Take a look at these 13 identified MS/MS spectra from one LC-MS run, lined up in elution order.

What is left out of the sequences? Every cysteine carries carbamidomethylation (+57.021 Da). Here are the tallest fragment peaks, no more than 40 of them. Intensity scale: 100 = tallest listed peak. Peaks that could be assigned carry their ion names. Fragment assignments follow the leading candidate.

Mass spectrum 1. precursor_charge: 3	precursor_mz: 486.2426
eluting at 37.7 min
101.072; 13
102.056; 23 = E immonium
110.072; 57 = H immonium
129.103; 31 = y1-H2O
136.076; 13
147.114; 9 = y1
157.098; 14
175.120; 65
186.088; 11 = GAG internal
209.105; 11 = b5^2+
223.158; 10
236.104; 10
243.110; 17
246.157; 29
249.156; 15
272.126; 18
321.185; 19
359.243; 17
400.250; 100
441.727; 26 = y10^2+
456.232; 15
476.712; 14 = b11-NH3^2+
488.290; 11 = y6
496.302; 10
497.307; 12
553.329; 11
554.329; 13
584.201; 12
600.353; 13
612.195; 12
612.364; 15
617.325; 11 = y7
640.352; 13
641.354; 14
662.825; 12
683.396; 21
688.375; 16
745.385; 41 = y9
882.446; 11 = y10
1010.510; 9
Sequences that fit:
1. SSGKGTGHAGEGVGAGK (probable)
Organism: Sus scrofa; Measured neutral mass: 1455.706 Da; Residues whose order the peaks leave open: S1-G5, T6-G7, A9-G10, G12-G16

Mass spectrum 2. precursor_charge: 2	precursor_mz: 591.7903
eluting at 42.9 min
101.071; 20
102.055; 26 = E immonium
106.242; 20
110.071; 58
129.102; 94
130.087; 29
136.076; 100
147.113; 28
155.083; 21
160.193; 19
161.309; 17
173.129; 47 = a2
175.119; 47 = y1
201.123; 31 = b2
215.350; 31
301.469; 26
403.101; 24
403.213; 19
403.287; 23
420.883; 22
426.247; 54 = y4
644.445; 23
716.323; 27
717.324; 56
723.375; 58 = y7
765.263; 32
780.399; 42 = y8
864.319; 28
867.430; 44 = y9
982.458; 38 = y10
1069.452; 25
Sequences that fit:
1. LSDSGPAEPGPR (secure)
Measured neutral mass: 1181.566 Da; Residues whose order the peaks leave open: L1-S2, P6-E8, P9-P11

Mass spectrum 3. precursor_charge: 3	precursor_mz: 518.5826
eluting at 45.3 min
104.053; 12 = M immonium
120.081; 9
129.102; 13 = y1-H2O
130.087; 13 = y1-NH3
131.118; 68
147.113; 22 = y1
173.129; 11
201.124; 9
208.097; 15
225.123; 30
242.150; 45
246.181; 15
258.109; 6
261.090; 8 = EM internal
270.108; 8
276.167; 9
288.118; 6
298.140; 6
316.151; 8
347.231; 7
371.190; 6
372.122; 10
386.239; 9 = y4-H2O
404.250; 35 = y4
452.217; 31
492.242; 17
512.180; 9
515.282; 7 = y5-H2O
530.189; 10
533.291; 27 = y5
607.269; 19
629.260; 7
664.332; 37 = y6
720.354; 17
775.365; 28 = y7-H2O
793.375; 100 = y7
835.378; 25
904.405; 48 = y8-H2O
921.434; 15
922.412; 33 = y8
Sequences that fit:
1. TLNTTTEEMEAVSK (probable)
Measured neutral mass: 1552.726 Da; Residues whose order the peaks leave open: T1-T6, A11-S13

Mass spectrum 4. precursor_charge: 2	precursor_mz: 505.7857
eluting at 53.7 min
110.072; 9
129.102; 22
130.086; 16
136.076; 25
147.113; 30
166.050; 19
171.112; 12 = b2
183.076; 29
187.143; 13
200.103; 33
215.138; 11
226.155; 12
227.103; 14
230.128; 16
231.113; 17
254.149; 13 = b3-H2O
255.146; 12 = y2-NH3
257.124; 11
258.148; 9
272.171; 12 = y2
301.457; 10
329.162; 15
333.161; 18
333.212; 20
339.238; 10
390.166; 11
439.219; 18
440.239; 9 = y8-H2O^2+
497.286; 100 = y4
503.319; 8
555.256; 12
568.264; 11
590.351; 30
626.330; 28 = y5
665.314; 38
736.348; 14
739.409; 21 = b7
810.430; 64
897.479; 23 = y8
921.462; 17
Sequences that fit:
1. LGTLEPQPR (secure)
Measured neutral mass: 1009.557 Da; Residues whose order the peaks leave open: T3-L4, P6-Q7, P8-R9
Another precursor seems to contribute: AQGYSGLSVK [z=2] - y1 at 147.11; b2 at 200.10; b3 at 257.12; y3 at 333.21; y5 at 503.32; y6 at 590.35

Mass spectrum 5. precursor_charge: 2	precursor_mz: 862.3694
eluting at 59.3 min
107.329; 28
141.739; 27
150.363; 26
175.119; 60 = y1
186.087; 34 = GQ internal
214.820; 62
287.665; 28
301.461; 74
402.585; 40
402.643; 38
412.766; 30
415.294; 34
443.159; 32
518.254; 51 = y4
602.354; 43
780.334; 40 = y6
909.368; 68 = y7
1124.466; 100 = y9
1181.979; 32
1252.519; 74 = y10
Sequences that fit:
1. GTGQQQSQEMMEVDR (probable)
Measured neutral mass: 1722.724 Da; Residues whose order the peaks leave open: G1-Q5, S7-Q8, E12-D14

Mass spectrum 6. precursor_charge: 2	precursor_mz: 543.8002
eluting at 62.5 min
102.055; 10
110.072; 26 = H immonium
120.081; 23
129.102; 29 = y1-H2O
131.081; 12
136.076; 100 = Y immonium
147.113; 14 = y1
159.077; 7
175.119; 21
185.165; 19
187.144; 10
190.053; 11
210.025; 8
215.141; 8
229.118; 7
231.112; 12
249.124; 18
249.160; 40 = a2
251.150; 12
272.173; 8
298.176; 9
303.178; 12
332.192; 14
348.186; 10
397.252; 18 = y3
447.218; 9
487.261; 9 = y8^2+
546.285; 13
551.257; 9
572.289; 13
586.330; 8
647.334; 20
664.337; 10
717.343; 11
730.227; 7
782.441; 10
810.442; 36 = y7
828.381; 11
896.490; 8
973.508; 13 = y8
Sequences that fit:
1. LYGDLQHLK (secure)
Measured neutral mass: 1085.586 Da; Residues whose order the peaks leave open: G3-Q6, H7-L8

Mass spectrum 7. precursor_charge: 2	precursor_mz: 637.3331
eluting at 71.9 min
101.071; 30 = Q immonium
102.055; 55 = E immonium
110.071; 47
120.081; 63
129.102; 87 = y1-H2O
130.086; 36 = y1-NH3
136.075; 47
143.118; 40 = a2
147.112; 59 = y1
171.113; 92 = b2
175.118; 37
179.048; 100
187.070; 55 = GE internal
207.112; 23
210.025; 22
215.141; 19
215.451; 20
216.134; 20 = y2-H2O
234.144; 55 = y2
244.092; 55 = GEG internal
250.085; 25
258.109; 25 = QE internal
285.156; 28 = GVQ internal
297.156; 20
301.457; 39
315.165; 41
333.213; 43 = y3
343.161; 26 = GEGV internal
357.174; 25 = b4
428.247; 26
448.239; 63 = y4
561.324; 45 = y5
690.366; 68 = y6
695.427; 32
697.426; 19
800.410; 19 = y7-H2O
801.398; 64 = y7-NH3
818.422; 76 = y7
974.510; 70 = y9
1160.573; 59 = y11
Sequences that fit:
1. LGEGVQEIDVSK (secure)
Measured neutral mass: 1272.652 Da; Residues whose order the peaks leave open: none

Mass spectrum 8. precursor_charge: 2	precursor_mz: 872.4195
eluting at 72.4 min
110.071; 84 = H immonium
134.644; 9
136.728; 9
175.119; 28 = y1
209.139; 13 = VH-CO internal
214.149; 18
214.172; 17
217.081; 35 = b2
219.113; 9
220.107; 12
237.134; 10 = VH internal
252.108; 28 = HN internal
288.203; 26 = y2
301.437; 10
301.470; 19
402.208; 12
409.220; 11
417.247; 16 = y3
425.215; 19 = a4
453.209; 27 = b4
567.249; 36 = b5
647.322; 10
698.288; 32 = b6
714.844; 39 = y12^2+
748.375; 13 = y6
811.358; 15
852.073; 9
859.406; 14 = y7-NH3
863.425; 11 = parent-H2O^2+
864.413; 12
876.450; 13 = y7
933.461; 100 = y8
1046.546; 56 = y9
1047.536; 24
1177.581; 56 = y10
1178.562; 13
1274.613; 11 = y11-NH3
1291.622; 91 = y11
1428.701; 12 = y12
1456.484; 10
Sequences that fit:
1. SEVHNMLGQTTEELR (secure)
Measured neutral mass: 1742.824 Da; Residues whose order the peaks leave open: S1-E2, T10-E12

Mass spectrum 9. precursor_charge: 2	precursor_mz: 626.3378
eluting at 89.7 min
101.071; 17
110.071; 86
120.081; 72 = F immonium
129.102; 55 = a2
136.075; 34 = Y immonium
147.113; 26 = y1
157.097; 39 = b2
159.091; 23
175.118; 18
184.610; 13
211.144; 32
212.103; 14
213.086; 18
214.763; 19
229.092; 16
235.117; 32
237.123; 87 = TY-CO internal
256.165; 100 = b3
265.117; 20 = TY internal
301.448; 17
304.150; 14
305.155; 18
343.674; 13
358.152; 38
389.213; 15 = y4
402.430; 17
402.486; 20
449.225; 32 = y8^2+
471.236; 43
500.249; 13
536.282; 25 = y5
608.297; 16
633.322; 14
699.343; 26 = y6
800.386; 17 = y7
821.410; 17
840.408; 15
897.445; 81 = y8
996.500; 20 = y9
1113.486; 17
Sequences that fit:
1. GVVVPTYFGNAK (secure)
Measured neutral mass: 1250.661 Da; Residues whose order the peaks leave open: G1-V2, G9-A11

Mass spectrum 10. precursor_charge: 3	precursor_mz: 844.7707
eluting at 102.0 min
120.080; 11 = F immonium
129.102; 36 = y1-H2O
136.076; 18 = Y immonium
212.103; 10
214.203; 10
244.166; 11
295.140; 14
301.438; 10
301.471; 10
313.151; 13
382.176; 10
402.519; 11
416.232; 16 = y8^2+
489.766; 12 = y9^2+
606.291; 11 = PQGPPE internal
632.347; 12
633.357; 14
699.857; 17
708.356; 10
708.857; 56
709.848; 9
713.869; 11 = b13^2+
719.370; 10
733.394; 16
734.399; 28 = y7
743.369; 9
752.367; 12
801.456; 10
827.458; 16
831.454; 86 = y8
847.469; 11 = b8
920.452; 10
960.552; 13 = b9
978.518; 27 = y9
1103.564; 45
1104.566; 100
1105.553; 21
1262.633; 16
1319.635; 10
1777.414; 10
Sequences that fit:
1. KIPQGPPEIYSDTQFPSLQSTAK (probable)
Measured neutral mass: 2531.290 Da; Residues whose order the peaks leave open: K1-E8, Y10-T13, S17-K23

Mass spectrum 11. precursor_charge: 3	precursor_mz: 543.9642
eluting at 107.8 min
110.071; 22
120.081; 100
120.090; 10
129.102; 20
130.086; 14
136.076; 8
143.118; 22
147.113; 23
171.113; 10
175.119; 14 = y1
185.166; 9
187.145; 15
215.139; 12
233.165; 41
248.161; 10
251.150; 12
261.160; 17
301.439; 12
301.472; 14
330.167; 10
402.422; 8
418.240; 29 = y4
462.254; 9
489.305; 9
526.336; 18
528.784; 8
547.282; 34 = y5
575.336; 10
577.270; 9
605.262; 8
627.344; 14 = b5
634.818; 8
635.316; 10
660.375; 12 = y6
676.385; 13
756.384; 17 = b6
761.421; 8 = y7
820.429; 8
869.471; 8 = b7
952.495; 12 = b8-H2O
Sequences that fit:
1. ERLLDELTLEGVSR (secure)
Measured neutral mass: 1628.871 Da; Residues whose order the peaks leave open: E1-D5, G11-S13

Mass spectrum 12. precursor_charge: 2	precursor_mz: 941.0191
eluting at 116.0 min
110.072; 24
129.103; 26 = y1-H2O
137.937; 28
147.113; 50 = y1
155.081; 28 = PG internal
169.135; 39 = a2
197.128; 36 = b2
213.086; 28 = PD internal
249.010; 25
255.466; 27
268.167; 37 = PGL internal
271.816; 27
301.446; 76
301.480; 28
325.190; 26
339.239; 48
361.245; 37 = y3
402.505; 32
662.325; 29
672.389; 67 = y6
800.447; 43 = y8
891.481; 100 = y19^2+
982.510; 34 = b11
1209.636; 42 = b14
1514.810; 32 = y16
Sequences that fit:
1. VPGLGGTGTLEVGAPDVTLK (probable)
Measured neutral mass: 1880.024 Da; Residues whose order the peaks leave open: G3-L4, G5-E11, G13-A14, P15-V17, T18-L19

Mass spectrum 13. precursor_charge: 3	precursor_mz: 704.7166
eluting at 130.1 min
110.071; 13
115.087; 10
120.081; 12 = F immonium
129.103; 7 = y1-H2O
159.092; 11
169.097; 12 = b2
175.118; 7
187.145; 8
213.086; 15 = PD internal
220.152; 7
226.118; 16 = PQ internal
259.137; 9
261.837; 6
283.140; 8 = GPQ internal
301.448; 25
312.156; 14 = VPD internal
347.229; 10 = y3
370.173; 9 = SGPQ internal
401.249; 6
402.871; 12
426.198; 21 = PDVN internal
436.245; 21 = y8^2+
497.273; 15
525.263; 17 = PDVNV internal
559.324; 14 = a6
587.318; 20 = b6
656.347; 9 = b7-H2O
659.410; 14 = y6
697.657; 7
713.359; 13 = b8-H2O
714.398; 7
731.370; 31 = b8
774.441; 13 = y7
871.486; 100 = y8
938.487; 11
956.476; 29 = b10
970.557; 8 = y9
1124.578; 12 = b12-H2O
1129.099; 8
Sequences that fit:
1. APTFGISGPQVSVPDVNVSLK (probable)
Measured neutral mass: 2111.128 Da; Residues whose order the peaks leave open: A1-P2, T3-I6, S7-G8, P9-Q10, V11-S12, V16-V18, S19-K21

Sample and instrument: Taxon: Sus scrofa domesticus. Peptides were produced with trypsin as the protease. Fragmentation: HCD; instrument: Q Exactive HF.